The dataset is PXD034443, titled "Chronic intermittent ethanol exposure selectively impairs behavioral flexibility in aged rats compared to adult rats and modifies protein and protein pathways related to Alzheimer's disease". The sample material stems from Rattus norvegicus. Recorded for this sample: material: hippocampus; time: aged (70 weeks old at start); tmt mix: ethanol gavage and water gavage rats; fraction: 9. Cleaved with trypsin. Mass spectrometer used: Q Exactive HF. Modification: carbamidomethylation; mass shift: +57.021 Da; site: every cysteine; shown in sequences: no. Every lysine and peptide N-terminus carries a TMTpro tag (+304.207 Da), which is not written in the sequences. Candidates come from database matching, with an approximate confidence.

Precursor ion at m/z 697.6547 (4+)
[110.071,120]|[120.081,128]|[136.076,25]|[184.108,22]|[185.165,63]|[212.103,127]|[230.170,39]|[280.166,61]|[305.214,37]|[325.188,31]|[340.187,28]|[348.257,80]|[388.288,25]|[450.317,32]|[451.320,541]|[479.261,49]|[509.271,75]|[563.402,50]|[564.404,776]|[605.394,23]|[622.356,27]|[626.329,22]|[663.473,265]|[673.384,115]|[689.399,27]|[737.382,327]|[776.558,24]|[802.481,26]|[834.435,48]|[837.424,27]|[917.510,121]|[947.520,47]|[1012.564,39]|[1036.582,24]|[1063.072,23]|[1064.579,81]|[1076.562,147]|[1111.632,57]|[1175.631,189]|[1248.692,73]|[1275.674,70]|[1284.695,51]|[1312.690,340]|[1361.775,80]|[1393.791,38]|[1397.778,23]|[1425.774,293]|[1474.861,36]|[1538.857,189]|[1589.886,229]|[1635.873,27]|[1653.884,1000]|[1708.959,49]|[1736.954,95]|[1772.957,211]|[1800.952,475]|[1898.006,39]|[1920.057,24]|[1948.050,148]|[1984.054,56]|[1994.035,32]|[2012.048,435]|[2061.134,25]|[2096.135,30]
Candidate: GM(+15.99)LDPLEVHLLDFPNIVIK - secure
PTMs: oxidation on M2
Calculated monoisotopic mass: 2786.5902 Da
Explained intensity: 89%
Cleavages seen: 17 of 18
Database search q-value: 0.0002
Residues the ladder does not order: G1-M2
Labelled peaks: {"110.071": "imm H", "120.081": "imm F", "184.108": "internal PN-CO", "212.103": "internal PN", "305.214": "cleaved tag", "325.188": "internal PNI", "340.187": "internal PLE", "451.320": "y1", "479.261": "internal LEVH", "509.271": "b2", "564.404": "y2", "622.356": "b3", "663.473": "y3", "673.384": "b4-CH4SO", "689.399": "internal PLEVHL", "737.382": "b4", "776.558": "y4", "834.435": "b5", "947.520": "b6", "1012.564": "b7-CH4SO", "1063.072": "b16++", "1076.562": "b7", "1111.632": "b8-CH4SO", "1175.631": "b8", "1248.692": "b9-CH4SO", "1284.695": "a9", "1312.690": "b9", "1361.775": "b10-CH4SO", "1397.778": "a10", "1425.774": "b10", "1474.861": "b11-CH4SO", "1538.857": "b11", "1589.886": "b12-CH4SO", "1635.873": "b12-H2O", "1653.884": "b12", "1736.954": "b13-CH4SO", "1772.957": "a13", "1800.952": "b13", "1898.006": "b14", "1948.050": "b15-CH4SO", "1984.054": "a15", "1994.035": "b15-H2O", "2012.048": "b15", "2061.134": "b16-CH4SO"}